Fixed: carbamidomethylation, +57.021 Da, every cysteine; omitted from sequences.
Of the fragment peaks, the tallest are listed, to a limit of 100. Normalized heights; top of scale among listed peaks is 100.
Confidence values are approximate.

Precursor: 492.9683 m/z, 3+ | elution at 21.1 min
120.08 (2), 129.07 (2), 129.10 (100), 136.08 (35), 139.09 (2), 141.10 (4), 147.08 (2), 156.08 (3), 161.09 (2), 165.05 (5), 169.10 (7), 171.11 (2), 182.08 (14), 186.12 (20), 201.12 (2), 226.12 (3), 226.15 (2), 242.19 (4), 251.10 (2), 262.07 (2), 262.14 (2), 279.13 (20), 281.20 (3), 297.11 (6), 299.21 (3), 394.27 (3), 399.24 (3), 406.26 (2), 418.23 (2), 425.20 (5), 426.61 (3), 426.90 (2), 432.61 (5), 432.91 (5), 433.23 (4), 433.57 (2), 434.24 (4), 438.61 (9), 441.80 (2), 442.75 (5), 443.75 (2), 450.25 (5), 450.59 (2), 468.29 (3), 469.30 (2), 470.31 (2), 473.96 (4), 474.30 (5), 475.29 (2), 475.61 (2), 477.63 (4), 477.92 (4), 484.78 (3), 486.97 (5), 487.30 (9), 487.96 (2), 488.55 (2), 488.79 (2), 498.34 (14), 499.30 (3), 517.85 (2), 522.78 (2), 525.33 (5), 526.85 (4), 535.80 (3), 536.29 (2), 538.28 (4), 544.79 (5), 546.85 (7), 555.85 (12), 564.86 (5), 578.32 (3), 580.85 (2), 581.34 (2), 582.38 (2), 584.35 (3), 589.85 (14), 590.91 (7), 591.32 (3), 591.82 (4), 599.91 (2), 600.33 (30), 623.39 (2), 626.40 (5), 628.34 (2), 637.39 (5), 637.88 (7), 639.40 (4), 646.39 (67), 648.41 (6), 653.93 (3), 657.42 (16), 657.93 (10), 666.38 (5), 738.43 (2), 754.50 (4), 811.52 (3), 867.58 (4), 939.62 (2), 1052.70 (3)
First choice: GKLERVKKLKDY [near certain]
PTMs: none; Molecular formula: C67H117N19O18; Precursor mass error: +0.5 ppm; Explained intensity: 42%; Neutral mass: 1475.883 Da; Stretches of unproven order: V6-K7
Ion assignments:
ion	m/z
y10++	646.39
imm(Y)	136.08
b2	186.12
y1	182.08
y9++	589.85
parent-H2O+++ M+1	487.30
b10++	590.91
y10-NH3++	637.88
b2-NH3	169.10
y2	297.11
b11++	648.41
parent-H2O+++	486.97
y5	666.38
y10-H2O++	637.39
y3	425.20
y8++	525.33
y11+++ M+1	474.30
b3-H2O++	141.10
y11+++	473.96
b11-H2O++	639.40
b9++	526.85
y4	538.28
b3	299.21
b5	584.35
b3-H2O	281.20
b7	811.52
b9	1052.70
int. LER	399.24
b8	939.62
y9-NH3++	581.34
b8++	470.31
b9-H2O++	517.85
b7++	406.26
b10-NH3++	582.38
y9-H2O++	580.85

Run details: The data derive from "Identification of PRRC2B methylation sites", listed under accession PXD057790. The sample was taken from Homo sapiens. Recorded for this sample: strain: HEK 293T; extract: chymotrypsin digest. The enzyme used for digestion was chymotrypsin. The instrument in this experiment was Q Exactive; ions were fragmented by HCD.